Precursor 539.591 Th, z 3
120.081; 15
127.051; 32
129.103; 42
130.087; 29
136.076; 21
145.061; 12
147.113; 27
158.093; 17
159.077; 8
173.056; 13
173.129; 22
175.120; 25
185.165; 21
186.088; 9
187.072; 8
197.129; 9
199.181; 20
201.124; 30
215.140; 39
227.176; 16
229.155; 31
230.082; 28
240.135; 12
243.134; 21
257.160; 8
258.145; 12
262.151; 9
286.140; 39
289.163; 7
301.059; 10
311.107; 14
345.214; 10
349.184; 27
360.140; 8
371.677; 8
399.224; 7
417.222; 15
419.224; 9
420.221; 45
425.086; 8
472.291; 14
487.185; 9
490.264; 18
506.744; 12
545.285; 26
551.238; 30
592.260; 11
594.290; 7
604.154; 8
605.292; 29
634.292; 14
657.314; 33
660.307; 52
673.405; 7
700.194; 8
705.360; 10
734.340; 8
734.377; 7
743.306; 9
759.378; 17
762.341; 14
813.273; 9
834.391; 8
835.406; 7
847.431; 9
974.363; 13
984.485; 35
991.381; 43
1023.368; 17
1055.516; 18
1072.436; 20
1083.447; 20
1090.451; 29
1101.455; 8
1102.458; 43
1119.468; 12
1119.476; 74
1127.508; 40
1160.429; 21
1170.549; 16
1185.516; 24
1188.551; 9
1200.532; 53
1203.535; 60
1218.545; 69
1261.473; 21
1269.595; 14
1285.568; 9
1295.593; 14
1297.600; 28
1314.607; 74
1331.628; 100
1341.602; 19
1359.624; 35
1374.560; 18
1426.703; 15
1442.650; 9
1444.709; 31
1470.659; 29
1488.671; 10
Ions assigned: 147.113 is y1; 419.224 is y4; 490.264 is y5; 605.292 is y6; 371.677 is y7²⁺; 1119.476 is y10; 1218.545 is y11; 1331.628 is y12; 1444.709 is y13; 173.056 is b2; 286.140 is b3; 399.224 is b4; 762.341 is b7; 506.744 is b9²⁺; 1127.508 is b10; 1285.568 is b12; 1470.659 is b14; 129.103 is y1-H2O; 130.087 is y1-NH3; 257.160 is y2-H2O; 1102.458 is y10-NH3; 551.238 is y10-H2O²⁺; 1200.532 is y11-H2O; 1314.607 is y12-NH3; 657.314 is y12-H2O²⁺; 1426.703 is y13-H2O; 634.292 is b12-H2O²⁺; 145.061 is a2; 258.145 is a3; 734.340 is a7
ID: GDIIVPELHDASGQK + a calcium ion in place of two protons (+37.947 Da) (site open)
Confidence in the match: 90%
Runners-up: none
Protein's organism: Sordaria macrospora

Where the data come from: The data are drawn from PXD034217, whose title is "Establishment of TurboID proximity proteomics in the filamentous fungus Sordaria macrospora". organism=Sordaria macrospora. The proteins were cleaved with trypsin. Measurements were performed with Q Exactive HF as the instrument. Note that fragments of known charge are reported as if singly charged.